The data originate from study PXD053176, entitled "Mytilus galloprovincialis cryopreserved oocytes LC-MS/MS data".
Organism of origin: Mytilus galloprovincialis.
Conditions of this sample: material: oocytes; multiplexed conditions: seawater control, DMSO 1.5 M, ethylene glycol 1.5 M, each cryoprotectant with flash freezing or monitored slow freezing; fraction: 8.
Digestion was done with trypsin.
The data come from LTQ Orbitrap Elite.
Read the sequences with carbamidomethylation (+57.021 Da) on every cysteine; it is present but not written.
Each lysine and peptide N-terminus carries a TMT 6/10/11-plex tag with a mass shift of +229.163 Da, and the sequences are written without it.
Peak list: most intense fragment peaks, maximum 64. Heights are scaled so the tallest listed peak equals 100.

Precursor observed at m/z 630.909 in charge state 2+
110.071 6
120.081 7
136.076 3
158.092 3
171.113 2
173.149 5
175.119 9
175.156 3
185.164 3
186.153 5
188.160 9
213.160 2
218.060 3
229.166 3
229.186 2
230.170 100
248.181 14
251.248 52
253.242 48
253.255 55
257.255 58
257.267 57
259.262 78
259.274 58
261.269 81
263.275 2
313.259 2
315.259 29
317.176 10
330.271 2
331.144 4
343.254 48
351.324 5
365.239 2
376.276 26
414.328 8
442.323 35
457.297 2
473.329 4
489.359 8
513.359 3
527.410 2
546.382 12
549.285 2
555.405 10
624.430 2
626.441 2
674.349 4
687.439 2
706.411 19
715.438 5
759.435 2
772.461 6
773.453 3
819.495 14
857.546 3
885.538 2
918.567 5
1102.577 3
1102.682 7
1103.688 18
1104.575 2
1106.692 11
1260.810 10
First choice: LVICGLK (confidence 99%)
Modifications: only the fixed ones; Chemical formula: C52[13C]8H107N11[15N]2O13S; Theoretical neutral mass: 1259.8041 Da; Explained intensity: 35%; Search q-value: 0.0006; From protein: NACHT domain-containing protein (MGAL_10B076997, A0A8B6C7Y2); Observed mass: 1259.803 Da
Matched peaks: 230.170 tag ion, 315.259 a(1), 331.144 int. ICG, 343.254 b(1), 376.276 y(1), 414.328 a(2), 442.323 b(2), 489.359 y(2), 527.410 a(3), 546.382 y(3), 555.405 b(3), 687.439 a(4), 706.411 y(4), 715.438 b(4), 772.461 b(5), 819.495 y(5), 857.546 a(6), 885.538 b(6), 918.567 y(6), 1260.810 precursor